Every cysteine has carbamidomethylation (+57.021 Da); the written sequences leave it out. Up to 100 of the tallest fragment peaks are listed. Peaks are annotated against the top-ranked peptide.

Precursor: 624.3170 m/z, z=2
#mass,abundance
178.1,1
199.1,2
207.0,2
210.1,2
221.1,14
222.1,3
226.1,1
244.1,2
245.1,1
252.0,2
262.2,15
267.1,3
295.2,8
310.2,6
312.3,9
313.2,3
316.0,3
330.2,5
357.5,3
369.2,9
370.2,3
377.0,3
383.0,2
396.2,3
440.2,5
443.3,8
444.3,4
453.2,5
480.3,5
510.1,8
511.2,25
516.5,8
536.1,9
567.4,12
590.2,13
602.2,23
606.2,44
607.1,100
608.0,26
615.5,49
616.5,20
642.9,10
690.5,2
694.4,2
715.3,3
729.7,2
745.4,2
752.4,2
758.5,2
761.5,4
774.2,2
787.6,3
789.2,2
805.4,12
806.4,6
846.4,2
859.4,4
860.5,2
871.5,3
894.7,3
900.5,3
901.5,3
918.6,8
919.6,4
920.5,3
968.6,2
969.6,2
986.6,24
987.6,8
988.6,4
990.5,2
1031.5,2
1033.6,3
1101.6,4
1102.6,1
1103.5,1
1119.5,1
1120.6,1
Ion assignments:
199.1 b2-H2O
262.2 y2
310.2 y5++
312.3 b3-H2O
330.2 b3
443.3 b4
516.5 y8++
615.5 parent-H2O++
805.4 y6
806.4 y6 isotope
871.5 b7
900.5 y7-H2O
901.5 y7-NH3
918.6 y7
919.6 y7 isotope
968.6 b8-H2O
969.6 b8-NH3
986.6 b8
987.6 b8 isotope
1031.5 y8
1101.6 b9
1102.6 b9 isotope
ID: DTLLWNKN[+0.9840]DK 0.99
Modifications: deamidation on N8
Molecular formula: C55H86N14O19
Monoisotopic mass: 1246.6194 Da
Precursor error: +0.1 ppm
Share of listed intensity explained: 30%
Backbone bonds with an ion: 7 of 9
Species: Saccharomyces cerevisiae
Order not shown by the fragments: D1-T2, N6-K7

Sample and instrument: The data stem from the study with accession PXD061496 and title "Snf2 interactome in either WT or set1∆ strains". The sample originates from Saccharomyces cerevisiae. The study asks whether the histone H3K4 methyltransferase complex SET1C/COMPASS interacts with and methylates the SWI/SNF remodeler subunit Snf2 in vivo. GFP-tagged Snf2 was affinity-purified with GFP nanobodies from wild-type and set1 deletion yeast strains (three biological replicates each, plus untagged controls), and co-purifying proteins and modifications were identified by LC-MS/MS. Conditions of this sample: material: Snf2-GFP affinity purification; extract: GFP nanobody pull-down, in-gel trypsin digest. The sample was digested using trypsin. Instrument | Orbitrap Fusion. Expect fragment mass errors of up to 0.5 m/z.